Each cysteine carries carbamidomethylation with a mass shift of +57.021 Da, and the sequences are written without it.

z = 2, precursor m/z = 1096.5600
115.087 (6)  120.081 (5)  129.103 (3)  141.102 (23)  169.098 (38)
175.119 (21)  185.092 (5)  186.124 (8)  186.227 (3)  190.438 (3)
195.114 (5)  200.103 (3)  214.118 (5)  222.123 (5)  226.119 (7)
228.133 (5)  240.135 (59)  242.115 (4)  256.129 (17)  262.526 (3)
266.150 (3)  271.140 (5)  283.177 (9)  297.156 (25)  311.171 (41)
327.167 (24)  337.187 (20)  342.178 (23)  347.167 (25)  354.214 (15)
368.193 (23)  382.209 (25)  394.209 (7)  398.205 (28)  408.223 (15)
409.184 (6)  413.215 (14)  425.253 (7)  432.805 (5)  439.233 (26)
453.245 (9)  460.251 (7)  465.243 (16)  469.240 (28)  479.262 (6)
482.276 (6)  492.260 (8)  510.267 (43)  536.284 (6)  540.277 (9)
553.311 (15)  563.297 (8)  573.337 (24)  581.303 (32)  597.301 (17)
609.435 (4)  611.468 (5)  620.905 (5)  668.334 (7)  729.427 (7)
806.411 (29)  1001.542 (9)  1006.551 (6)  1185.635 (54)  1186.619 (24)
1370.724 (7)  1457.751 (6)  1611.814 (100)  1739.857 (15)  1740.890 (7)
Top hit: APAAAAGAPGSGGAPSGSQGVLIGDR - high, 99%
Modified residues: none
Elemental formula: C91H150N30O33
Theoretical neutral mass: 2191.0982 Da
Error: +3.3 ppm
Bonds covered: 15 of 25
Stretches of unproven order: A1-P2, P9-G10, S11-A14, P15-S16, G17-Q19, G20-V21, G24-D25
Interpreted peaks: 1611.814: y18 | 240.135: b3 | 1185.635: y12 | 510.267: b7 | 311.171: b4 | 169.098: b2 | 581.303: b8 | 806.411: y18(2+) | 439.233: PAAAAG internal | 297.156: AGAP internal | 382.209: b5 | 347.167: y3 | 573.337: y5 | 141.102: a2 | 175.119: y1 | 256.129: APS internal | 1739.857: y20 | 354.214: a5 | 553.311: a8 | 1001.542: y10 | 453.245: b6 | 283.177: a4 | 492.260: b7-H2O | 563.297: b8-H2O | 460.251: y4 | 729.427: y7 | 226.119: GAP internal | 425.253: a6 | 1457.751: y16 | 482.276: a7 | 271.140: AAAG internal | 214.118: AAA internal | 222.123: b3-H2O | 185.092: PS internal | 242.115: PGS internal | 200.103: AAG internal

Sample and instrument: Sample origin: Homo sapiens. Which fragmentation method? HCD.